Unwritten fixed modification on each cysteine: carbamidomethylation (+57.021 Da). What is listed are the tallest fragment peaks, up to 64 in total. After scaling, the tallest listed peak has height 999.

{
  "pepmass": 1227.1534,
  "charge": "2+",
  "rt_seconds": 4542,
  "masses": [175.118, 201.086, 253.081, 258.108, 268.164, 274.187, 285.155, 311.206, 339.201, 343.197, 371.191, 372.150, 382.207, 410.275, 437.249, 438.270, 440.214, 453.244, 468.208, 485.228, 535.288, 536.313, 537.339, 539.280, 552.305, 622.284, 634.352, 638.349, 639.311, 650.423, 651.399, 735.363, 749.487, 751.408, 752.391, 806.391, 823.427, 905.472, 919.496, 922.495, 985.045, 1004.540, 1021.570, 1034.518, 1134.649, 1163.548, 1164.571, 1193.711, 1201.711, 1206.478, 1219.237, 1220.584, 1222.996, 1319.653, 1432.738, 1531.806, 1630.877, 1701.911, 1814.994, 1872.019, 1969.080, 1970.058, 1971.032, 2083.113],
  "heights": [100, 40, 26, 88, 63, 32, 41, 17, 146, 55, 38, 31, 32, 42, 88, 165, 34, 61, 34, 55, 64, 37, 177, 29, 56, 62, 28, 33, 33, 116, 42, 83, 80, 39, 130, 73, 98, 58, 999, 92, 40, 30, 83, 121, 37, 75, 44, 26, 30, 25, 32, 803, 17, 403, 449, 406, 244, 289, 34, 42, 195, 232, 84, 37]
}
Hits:
#1 AEGINPGLAVVLVGEDPASQVYVR	99%
PTMs: none
Formula: C109H177N29O35
Monoisotopic mass: 2452.2962 Da
Intensity explained: 81%
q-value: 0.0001
Protein: Bifunctional protein FolD (folD, Q2RIB4)
Protein positions: 28-51
Organism: Moorella thermoacetica
Measured neutral mass: 2452.292 Da
Assigned peaks: y8 = 919.496 | y11 = 1220.584 | y13 = 1432.738 | y14 = 1531.806 | y12 = 1319.653 | y16 = 1701.911 | y15 = 1630.877 | y19 = 1969.080 | internal PGLAVV = 537.339 | internal PGLAV = 438.270 | internal PGLA = 339.201 | b8 = 752.391 | y9 = 1034.518 | y1 = 175.118 | b9 = 823.427 | b10 = 922.495 | b3 = 258.108 | y3 = 437.249 | b8-NH3 = 735.363 | b11 = 1021.570 | internal PGL = 268.164 | b7-NH3 = 622.284 | b10-NH3 = 905.472 | a4 = 343.197 | y18 = 1872.019 | internal GIN = 285.155 | b2 = 201.086 | y19 2+ = 985.045 | y6 = 751.408 | b4 = 371.191 | y20 = 2083.113 | y4 = 536.313 | b12 = 1134.649 | y17 = 1814.994 | b5-NH3 = 468.208 | b7 = 639.311 | internal GINP = 382.207 | y2 = 274.187 | b11-NH3 = 1004.540

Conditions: Sample species: Moorella thermoacetica ATCC 39073. The study asks how sporulation temperature affects the structure and protein composition of Moorella thermoacetica spores. Spores were produced at the optimal (55 °C) or low-limit (45 °C) temperature, and total spore protein extracts were compared by label-free shotgun proteomics on three biological replicates per temperature. Sample conditions: strain: ATCC 39073; material: spores; treatment: sporulation at 55 °C; medium: meat liver agar; extract: total spore protein extract. Proteolysis: trypsin. Precursors were fragmented using HCD; instrument: Exactive Plus.